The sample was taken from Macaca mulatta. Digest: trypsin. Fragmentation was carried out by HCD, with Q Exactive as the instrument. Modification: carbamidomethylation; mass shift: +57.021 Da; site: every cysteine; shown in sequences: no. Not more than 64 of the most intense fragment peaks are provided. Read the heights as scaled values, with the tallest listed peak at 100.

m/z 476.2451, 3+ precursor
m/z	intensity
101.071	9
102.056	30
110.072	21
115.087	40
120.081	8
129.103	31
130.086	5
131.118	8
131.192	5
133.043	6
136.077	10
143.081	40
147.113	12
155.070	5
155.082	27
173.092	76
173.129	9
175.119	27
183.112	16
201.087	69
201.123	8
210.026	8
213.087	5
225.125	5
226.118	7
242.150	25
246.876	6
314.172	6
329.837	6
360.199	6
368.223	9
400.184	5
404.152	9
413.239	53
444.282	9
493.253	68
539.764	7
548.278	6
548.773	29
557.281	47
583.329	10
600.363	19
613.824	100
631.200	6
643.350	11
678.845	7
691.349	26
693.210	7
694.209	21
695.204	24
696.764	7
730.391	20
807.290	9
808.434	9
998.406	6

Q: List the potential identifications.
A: AELQCPQPATRR (prob. 0.99)

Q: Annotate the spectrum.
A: immonium Q at 101.071 | immonium E at 102.056 | immonium C(cam) at 133.043 | a2 at 173.092 | y1 at 175.119 | b2 at 201.087 | PQ internal at 226.118 | LQ internal at 242.150 | b3 at 314.172 | y7(2+) at 413.239 | y8(2+) at 493.253 | y9-H2O(2+) at 548.278 | y9-NH3(2+) at 548.773 | y9(2+) at 557.281 | y5-NH3 at 583.329 | y5 at 600.363 | y10(2+) at 613.824 | y7-NH3 at 808.434

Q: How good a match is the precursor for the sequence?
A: Calculated m/z: 476.2455; error: -0.8 ppm.

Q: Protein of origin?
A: Complement C3 (C3, H9EXI6), residues 658 to 669 (shared; other genes: 1).

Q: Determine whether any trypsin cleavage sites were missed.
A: The sequence shows 1: after R11.